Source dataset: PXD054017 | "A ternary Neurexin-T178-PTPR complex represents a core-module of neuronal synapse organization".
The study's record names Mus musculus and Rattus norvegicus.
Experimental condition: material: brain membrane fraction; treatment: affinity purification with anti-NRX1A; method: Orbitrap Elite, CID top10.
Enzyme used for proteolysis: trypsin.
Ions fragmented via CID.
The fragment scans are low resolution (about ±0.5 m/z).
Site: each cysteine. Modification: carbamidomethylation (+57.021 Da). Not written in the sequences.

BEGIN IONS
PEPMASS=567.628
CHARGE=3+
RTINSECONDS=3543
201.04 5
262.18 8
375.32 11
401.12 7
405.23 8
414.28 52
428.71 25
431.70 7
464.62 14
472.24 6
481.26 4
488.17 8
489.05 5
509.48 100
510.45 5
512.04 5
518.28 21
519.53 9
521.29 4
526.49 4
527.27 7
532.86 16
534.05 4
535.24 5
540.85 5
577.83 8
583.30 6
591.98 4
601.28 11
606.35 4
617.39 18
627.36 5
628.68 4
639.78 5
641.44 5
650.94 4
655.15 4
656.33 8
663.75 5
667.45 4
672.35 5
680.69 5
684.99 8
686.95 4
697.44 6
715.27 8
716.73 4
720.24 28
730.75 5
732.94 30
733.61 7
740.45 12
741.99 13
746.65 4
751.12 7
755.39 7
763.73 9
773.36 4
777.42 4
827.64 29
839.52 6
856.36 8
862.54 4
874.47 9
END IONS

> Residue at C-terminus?
Arginine, i.e. R.

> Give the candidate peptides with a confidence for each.
1. AEAEAEATTPIELISR | 99%

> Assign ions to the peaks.
201.04 (b2), 262.18 (y2), 375.32 (y3), 401.12 (b4), 414.28 (y7++), 428.71 (b9-H2O++), 464.62 (y8++), 472.24 (b5), 583.30 (b6-H2O), 601.28 (b6), 617.39 (y5), 650.94 (y12++), 672.35 (b7), 715.27 (y13++), 720.24 (b14++), 741.99 (y14-H2O++), 751.12 (y14++), 763.73 (b15++), 773.36 (b8), 827.64 (y7), 856.36 (b9-H2O), 874.47 (b9)

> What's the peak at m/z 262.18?
Identity of m/z 262.18: y2 - the last 2 residues (SR), charge 1+.

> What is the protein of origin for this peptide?
Protein turtle homolog B (Igsf9b, E9PZ19, Mus musculus), residues 837 to 852 (shared; other genes: 1).